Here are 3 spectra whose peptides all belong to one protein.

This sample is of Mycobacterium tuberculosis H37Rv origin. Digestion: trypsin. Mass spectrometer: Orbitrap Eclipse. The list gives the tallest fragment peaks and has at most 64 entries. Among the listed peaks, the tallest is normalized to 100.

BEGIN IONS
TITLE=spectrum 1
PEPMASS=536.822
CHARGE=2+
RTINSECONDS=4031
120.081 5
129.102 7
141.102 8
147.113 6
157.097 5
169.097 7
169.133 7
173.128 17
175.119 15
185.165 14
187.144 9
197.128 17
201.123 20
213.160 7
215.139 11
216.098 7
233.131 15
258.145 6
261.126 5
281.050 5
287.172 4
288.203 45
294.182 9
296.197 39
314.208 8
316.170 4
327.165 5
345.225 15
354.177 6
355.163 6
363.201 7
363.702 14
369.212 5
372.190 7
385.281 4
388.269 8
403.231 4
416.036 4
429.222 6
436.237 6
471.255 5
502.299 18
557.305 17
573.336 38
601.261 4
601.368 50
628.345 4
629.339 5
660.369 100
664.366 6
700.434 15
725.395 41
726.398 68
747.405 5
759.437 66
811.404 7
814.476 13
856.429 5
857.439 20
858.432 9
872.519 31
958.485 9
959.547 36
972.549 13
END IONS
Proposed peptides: {"ISLVSPTTVR": 0.99}
Marked peaks: 660.369 -> y6, 759.437 -> y7, 296.197 -> b3-18, 573.336 -> y5, 959.547 -> y9, 872.519 -> y8, 201.123 -> b2, 173.128 -> a2, 175.119 -> y1, 314.208 -> b3, 287.172 -> y5(2+)
Another precursor seems to contribute: VGTNVVVDLR [z=2] - 157.097 -> b2, 258.145 -> b3, 288.203 -> y2, 372.190 -> b4, 403.231 -> y3, 471.255 -> b5, 502.299 -> y4, 601.368 -> y5, 700.434 -> y6, 814.476 -> y7, 972.549 -> y9

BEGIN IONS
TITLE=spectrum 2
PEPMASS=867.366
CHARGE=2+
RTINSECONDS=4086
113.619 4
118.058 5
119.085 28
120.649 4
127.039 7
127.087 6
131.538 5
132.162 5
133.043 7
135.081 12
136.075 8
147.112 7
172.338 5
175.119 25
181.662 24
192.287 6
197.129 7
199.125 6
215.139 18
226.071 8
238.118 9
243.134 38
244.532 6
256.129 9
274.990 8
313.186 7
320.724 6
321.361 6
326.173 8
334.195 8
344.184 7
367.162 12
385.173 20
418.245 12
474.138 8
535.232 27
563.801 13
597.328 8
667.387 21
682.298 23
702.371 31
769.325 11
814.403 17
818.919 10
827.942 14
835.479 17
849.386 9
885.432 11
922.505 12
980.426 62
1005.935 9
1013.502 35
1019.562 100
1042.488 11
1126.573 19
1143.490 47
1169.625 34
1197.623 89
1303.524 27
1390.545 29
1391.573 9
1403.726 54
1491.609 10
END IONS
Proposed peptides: {"LETSC(+57.02)YNPSFGGMDR": 0.99}
Marked peaks: 980.426 -> y9, 1143.490 -> y10, 243.134 -> b2, 1390.545 -> y12, 1303.524 -> y11, 535.232 -> y5, 175.119 -> y1, 682.298 -> y6, 385.173 -> y7(2+), 215.139 -> a2, 769.325 -> y7, 1491.609 -> y13, 136.075 -> Imm-Y, 326.173 -> b3-18, 133.043 -> Imm-C(cam), 344.184 -> b3
Another precursor seems to contribute: LRAEEASGAQLAPGTEPSPAPLGQPR [z=3] - 667.387 -> y6, 814.403 -> b8, 835.479 -> y8, 922.505 -> y9, 1013.502 -> b10, 1019.562 -> y10, 1197.623 -> b12, 1403.726 -> y14

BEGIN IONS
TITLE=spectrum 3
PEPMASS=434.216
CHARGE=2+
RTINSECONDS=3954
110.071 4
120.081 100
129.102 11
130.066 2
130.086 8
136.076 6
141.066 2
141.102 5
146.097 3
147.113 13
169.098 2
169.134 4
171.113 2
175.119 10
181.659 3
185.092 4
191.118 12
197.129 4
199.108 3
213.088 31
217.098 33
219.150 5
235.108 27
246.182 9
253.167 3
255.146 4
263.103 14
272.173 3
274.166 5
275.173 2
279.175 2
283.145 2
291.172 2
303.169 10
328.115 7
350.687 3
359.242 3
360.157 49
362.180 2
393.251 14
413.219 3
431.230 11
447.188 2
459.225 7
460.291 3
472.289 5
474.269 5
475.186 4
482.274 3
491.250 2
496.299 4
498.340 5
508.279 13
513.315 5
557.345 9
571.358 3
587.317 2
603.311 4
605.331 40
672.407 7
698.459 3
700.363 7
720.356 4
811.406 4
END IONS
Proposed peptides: {"FDPDFVK": 0.99}
Marked peaks: 120.081 -> Imm-F, 360.157 -> b3, 605.331 -> y5, 213.088 -> internal-DP, 235.108 -> a2, 393.251 -> y3, 263.103 -> b2, 508.279 -> y4, 147.113 -> y1, 129.102 -> y1-18, 303.169 -> y5(2+), 246.182 -> y2, 130.086 -> y1-17, 459.225 -> internal-PDFV, 328.115 -> internal-DPD, 185.092 -> internal-DP-28, 475.186 -> b4, 720.356 -> y6, 491.250 -> y4-17, 447.188 -> a4, 587.317 -> y5-18

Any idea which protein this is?
Conserved protein (Rv3207c, O05859).

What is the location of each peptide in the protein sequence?
ISLVSPTTVR (160-169), LETSCYNPSFGGMDR (178-192), FDPDFVK (263-269).

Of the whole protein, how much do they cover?
They account for 32 of the protein's 285 residues (11%).